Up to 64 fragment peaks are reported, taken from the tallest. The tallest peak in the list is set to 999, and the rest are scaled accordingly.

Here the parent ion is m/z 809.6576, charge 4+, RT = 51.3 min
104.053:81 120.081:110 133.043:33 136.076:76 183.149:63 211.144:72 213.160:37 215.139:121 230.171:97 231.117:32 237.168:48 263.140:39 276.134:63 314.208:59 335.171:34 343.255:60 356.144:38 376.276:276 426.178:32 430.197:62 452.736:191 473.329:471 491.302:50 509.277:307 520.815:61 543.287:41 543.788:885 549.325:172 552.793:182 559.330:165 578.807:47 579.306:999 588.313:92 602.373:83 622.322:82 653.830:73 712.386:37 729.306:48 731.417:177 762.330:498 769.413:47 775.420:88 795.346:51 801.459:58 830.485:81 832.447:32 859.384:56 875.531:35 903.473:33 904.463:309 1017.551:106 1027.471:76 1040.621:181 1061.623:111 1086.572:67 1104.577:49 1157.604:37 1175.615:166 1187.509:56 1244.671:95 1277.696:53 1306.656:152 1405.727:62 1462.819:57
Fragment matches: 376.276 y1 | 473.329 y2 | 237.168 y2++ | 602.373 y3 | 731.417 y4 | 830.485 y5 | 1040.621 y7 | 520.815 y7++ | 762.330 b5 | 859.384 b6 | 1027.471 b8 | 1187.509 b9 | 314.208 TVL internal | 356.144 EEP internal | 426.178 PPAC(cam) internal | 120.081 immonium F | 133.043 immonium C(cam) | 136.076 immonium Y | 230.171 intact tag
Potential peptides: {"(tmt)-C(cam)AEGDPPAC(cam)YGTVLAEFQPLVEEPK(tmt)": "90%"}
Molecular formula: C138[13C]8H225N31[15N]2O45S2
Theoretical neutral mass: 3234.5983 Da
Precursor mass error: +0.9 ppm
Intensity explained: 31%
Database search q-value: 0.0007
Protein match: Albumin (Alb, P02770)
Cleavage: one end was not made by the enzyme
Residues whose order the peaks leave open: C1-D5, P7-A8, Y10-Q18, P19-L20

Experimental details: The analysed material came from Rattus norvegicus. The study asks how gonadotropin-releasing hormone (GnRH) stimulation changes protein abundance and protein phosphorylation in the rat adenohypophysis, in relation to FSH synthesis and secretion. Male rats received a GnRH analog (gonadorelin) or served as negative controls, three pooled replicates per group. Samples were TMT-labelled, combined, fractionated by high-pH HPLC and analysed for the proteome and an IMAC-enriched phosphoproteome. The sample: material: adenohypophysis; multiplexed conditions: negative control and GnRH (gonadorelin) treated. Proteins were digested with trypsin. Run on Q Exactive HF, fragmented with HCD.